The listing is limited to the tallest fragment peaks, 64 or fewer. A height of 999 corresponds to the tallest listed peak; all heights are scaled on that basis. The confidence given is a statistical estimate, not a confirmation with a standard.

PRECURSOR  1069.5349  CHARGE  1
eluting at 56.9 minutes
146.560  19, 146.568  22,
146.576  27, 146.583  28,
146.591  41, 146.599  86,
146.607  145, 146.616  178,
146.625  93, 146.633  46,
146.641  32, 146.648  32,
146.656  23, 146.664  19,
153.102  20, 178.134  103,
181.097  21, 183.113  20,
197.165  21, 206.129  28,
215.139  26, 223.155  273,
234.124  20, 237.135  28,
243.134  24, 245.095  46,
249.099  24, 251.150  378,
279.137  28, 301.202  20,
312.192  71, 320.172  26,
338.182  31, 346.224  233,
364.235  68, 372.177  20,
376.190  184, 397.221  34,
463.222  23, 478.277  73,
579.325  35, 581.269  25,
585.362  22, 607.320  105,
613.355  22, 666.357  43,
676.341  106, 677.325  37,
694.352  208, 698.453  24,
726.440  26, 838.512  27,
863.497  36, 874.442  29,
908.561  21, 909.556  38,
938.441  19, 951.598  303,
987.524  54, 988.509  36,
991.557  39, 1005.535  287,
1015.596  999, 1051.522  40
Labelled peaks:
279.137  y2 +M[+15.9949]L
376.190  y3 +P
463.222  y4 +S
251.150  b2 +HL
364.235  b3 +L
478.277  b4 +N
607.320  b5 +E
694.352  b6 +S
938.441  b8 +PM[+15.9949]
215.139  y2-CH4SO
312.192  y3-CH4SO
676.341  b6-H2O
677.325  b6-NH3
874.442  b8-CH4SO
223.155  a2
579.325  a5
666.357  a6
1005.535  precursor-CH4SO
1051.522  precursor-H2O
Best candidate: HLLNESPM[+15.9949]L
Est. probability: 99%
Modifications: oxidation on M8; Intensity explained: 39%; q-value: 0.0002; Protein's organism: Homo sapiens; Order not shown by the fragments: H1-L2

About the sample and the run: The sample was taken from Homo sapiens. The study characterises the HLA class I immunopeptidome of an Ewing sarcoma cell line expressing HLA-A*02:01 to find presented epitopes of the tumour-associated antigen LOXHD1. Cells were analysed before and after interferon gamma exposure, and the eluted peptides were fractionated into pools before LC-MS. Experimental condition: run type: fraction series; strain: SK-N-MC expressing HLA-A*02:01; material: cells; health: Ewing sarcoma; treatment: interferon gamma; dose: 100 IU/mL; time: 24 h; extract: HLA class I peptides (bb7.2 immunoprecipitation); fraction: 2. Sample preparation did not include digestion with a protease. MS/MS on Orbitrap Fusion, fragmentation by HCD.